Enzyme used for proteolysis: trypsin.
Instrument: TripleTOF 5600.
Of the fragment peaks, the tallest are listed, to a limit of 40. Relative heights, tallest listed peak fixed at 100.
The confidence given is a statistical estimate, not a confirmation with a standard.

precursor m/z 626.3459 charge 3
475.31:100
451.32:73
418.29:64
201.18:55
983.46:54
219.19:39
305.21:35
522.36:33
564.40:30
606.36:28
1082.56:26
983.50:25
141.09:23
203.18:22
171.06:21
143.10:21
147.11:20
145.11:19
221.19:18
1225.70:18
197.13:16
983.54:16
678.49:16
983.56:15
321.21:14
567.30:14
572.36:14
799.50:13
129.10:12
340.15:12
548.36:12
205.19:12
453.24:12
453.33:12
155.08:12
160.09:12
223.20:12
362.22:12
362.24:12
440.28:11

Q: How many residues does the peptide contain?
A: 12 residues in total.

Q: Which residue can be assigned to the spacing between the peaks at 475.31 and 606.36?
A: Delta = 131.05; match: methionine (M) (residue mass 131.04).

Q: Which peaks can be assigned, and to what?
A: y1 +K[+304.2054] 451.32, y2 +A 522.36, b1 +[+304.2054]-G 362.24, b2 +L 475.31, b3 +M 606.36, b6 +FDD 983.50, b7 +V 1082.56

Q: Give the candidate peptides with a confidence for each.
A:
1. [+304.2054]-GLMFDDVMAAAK[+304.2054] (good)

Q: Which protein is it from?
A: T-complex protein 11-like protein 2 (Tcp11l2, Q8K1H7), residues 59 to 70.

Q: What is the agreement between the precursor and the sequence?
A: Error in ppm: +5.9 (calculated m/z 626.3422).

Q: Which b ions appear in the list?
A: b1, b2, b3, b6 and b7.